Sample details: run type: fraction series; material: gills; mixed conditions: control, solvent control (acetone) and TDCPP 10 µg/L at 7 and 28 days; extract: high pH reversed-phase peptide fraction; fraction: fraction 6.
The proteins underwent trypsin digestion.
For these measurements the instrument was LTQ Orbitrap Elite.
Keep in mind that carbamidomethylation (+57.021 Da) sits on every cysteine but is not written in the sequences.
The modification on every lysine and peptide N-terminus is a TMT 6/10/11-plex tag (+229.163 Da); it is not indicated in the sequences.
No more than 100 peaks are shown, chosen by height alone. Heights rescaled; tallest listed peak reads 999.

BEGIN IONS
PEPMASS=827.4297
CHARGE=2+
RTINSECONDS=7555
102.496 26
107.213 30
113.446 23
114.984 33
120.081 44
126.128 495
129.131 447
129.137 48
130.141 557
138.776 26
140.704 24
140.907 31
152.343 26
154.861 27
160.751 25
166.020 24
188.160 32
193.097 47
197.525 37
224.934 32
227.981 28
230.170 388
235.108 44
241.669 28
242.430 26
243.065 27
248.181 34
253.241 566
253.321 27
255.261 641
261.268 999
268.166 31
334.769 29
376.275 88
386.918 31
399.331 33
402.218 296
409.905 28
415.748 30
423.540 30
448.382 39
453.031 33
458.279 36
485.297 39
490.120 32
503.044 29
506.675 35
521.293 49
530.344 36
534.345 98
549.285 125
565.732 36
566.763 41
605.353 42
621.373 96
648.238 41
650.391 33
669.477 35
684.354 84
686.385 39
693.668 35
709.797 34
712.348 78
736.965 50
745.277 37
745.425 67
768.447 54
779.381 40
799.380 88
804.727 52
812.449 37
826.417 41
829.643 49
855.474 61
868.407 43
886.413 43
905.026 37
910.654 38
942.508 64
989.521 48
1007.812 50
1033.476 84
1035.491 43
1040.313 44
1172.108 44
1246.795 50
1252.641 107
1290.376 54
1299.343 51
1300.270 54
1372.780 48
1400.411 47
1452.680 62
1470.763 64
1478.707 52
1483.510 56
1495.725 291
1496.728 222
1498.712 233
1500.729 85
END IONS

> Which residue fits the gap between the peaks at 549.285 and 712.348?
Here the gap is 163.063, a match for tyrosine (Y) with its residue mass of 163.063.

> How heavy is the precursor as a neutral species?
Applying (m/z − 1.00728) × 2 yields 1652.845 Da.

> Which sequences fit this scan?
GDFYSSFSGTK
Match confidence: 0.99
Could also be: none found

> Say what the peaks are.
376.275 [y1 +K]; 534.345 [y3 +GT]; 621.373 [y4 +S]; 768.447 [y5 +F]; 855.474 [y6 +S]; 942.508 [y7 +S]; 1252.641 [y9 +FY]; 402.218 [b2 +GD]; 549.285 [b3 +F]; 712.348 [b4 +Y]; 799.380 [b5 +S]; 886.413 [b6 +S]; 1033.476 [b7 +F]; 868.407 [b6-H2O]; 521.293 [a3]; 684.354 [a4]; 120.081 [imm(F)]; 230.170 [whole tag]; 126.128 [reporter]; 129.131 [reporter]; 129.137 [reporter]; 130.141 [reporter]

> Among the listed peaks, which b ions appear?
b2, b3, b4, b5, b6 and b7.